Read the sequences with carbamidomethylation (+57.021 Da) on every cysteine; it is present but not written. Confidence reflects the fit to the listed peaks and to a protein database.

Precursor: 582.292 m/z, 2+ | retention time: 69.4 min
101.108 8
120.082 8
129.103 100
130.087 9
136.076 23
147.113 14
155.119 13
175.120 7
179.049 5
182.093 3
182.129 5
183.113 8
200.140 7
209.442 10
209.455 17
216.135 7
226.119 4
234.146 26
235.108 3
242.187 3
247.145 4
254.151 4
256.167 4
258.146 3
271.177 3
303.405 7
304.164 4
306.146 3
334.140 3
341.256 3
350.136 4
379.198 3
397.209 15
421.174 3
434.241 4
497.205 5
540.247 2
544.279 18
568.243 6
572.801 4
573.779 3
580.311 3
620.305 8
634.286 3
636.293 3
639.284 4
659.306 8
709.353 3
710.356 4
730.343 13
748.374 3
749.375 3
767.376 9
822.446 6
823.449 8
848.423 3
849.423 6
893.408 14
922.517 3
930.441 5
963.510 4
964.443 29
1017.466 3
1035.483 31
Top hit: KAAYADFYSK (99%)
Modified residues: none; Chemical formula: C55H78N12O16; Theoretical neutral mass: 1162.5659 Da; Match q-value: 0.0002; Measured neutral mass: 1162.569 Da
Fragment matches: {"a1": 101.11, "imm(F)": 120.08, "y1-H2O": 129.10, "y1-NH3": 130.09, "imm(Y)": 136.08, "y1": 147.11, "b2-H2O": 182.13, "b2-NH3": 183.11, "b2": 200.14, "y2-H2O": 216.14, "y2": 234.15, "int AY": 235.11, "b3-NH3": 254.15, "b3": 271.18, "int AAY": 306.15, "int ADF": 334.14, "int YAD": 350.14, "y3-H2O": 379.20, "y3": 397.21, "int AYAD": 421.17, "b4": 434.24, "int YADF": 497.21, "y4": 544.28, "p-NH3²⁺": 573.78, "b6": 620.31, "y5": 659.31, "y6": 730.34, "b7": 767.38, "y7": 893.41, "b8": 930.44, "y8": 964.44, "b9": 1017.47, "y9": 1035.48}

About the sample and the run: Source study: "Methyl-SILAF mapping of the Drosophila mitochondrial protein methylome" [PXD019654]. Sample from Drosophila melanogaster. The study maps mitochondrial protein methylation in Drosophila larvae using stable isotope labelling of amino acids in flies (methyl-SILAF) on holidic food. These runs appear to test whether folate species contribute methyl groups to proteins: larvae were fed heavy-labelled serine and total lysates were compared with a background run. The digestion used trypsin. Ion dissociation was performed by HCD.